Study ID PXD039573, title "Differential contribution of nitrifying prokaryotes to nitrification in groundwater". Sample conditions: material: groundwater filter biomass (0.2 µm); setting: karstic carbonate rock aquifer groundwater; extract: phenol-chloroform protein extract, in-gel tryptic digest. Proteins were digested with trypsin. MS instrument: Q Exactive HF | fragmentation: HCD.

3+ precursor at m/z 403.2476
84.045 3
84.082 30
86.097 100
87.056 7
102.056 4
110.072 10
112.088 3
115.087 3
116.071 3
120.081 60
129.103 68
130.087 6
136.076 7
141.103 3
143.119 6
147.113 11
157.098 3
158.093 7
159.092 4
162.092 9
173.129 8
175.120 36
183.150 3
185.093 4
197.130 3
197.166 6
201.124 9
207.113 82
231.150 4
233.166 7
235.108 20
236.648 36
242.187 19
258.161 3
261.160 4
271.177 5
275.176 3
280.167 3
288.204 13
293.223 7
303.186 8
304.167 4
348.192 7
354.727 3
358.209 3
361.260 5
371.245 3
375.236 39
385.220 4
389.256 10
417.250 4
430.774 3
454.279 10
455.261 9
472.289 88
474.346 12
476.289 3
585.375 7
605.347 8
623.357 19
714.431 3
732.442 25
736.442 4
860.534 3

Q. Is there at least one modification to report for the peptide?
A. None to report.

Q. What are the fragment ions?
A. 175.120 y1, 288.204 y2, 375.236 y3, 472.289 y4, 236.648 y4(2+), 585.375 y5, 732.442 y6, 860.534 y7, 430.774 y7(2+), 235.108 b2, 348.192 b3, 476.289 b4, 623.357 b5, 736.442 b6, 417.250 b7(2+), 158.093 y1-NH3, 271.177 y2-NH3, 358.209 y3-NH3, 454.279 y4-H2O, 455.261 y4-NH3, 714.431 y6-H2O, 605.347 b5-H2O, 207.113 a2, 157.098 int(PS-CO), 173.129 int(SI-CO), 185.093 int(PS), 201.124 int(SI), 233.166 int(FL-CO), 242.187 int(LK), 261.160 int(FL), 389.256 int(FLK), 84.082 K-NH3 immonium, 86.097 L/I immonium, 112.088 R-NH3 immonium, 120.081 F immonium

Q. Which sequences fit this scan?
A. SFLKFLPSIR [very high, 99%]

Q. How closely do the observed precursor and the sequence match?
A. The m/z should be 403.2448 in theory, so the error is +7.0 ppm.